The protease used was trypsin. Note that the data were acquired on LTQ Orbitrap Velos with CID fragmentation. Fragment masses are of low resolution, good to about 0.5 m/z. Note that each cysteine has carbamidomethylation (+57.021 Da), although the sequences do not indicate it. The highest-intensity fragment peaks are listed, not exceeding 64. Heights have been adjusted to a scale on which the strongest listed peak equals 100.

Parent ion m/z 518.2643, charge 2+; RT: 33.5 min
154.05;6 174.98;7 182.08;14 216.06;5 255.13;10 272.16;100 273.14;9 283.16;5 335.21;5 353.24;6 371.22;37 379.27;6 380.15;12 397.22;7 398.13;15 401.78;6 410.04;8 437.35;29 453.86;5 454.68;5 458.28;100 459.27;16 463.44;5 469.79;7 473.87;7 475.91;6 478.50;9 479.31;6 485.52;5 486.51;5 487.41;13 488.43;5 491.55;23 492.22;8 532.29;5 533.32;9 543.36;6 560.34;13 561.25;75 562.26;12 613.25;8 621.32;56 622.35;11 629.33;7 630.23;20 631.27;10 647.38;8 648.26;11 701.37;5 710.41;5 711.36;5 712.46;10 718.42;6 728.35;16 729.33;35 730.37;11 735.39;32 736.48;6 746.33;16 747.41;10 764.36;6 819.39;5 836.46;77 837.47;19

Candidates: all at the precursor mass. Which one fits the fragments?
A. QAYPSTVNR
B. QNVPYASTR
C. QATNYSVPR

C.

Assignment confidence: 0.99
Peak identities: 174.98 [y1]; 182.08 [b2-H2O]; 255.13 [y2-NH3]; 272.16 [y2]; 283.16 [b3-H2O]; 353.24 [y3-H2O]; 371.22 [y3]; 397.22 [b4-H2O]; 398.13 [b4-NH3]; 458.28 [y4]; 459.27 [y4 13C]; 560.34 [b5-H2O]; 561.25 [b5-NH3]; 562.26 [b5-NH3 13C]; 621.32 [y5]; 622.35 [y5 13C]; 648.26 [b6-NH3]; 718.42 [y6-NH3]; 735.39 [y6]; 736.48 [y6 13C]; 746.33 [b7-H2O]; 747.41 [b7-H2O 13C]; 764.36 [b7]; 819.39 [y7-NH3]; 836.46 [y7]; 837.47 [y7 13C]